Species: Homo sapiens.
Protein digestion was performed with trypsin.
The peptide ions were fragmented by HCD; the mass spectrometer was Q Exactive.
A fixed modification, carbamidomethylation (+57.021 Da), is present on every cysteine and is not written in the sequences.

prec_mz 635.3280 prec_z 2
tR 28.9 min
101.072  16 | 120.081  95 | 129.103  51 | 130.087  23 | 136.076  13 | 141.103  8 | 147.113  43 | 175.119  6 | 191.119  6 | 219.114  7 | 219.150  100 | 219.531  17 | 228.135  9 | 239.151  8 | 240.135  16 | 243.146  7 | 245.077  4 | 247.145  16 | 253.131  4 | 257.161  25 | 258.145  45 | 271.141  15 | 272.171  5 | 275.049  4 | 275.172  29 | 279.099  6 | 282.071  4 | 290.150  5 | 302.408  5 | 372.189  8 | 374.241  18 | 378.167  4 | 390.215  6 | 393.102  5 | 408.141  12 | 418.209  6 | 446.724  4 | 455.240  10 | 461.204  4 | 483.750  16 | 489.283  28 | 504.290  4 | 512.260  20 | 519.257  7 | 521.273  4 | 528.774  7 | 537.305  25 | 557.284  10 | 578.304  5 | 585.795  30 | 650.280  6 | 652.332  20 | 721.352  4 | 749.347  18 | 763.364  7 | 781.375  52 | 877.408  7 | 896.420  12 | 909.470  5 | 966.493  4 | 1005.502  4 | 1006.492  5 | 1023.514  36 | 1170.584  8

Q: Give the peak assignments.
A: {"101.07": "imm(Q)", "120.08": "imm(F)", "129.10": "y1-18", "130.09": "y1-17", "136.08": "imm(Y)", "147.11": "y1", "219.15": "a2", "228.14": "int VQ", "245.08": "int ED", "247.15": "b2", "257.16": "y2-18", "258.15": "y2-17", "275.17": "y2", "279.10": "int DY", "372.19": "int K[+114.0429]E", "374.24": "y3", "378.17": "int DYV", "390.22": "int FK[+114.0429]", "408.14": "int EDY", "489.28": "b3", "512.26": "y7(2+)", "519.26": "int FK[+114.0429]E", "537.31": "y4", "585.80": "y8(2+)", "650.28": "int K[+114.0429]EDY", "652.33": "y5", "763.36": "y6-18", "781.38": "y6", "896.42": "b6", "1005.50": "y7-18", "1006.49": "y7-17", "1023.51": "y7", "1170.58": "y8"}

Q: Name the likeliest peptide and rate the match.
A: {"VFK[+114.0429]EDYVQK": 0.99}

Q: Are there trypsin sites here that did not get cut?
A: No, none.

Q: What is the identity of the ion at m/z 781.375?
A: Ion y6 is the peak at m/z 781.375: the last 6 residues (EDYVQK), charge 1+.

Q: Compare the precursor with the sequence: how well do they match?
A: m/z (calc) = 635.3273; error = +1.1 ppm.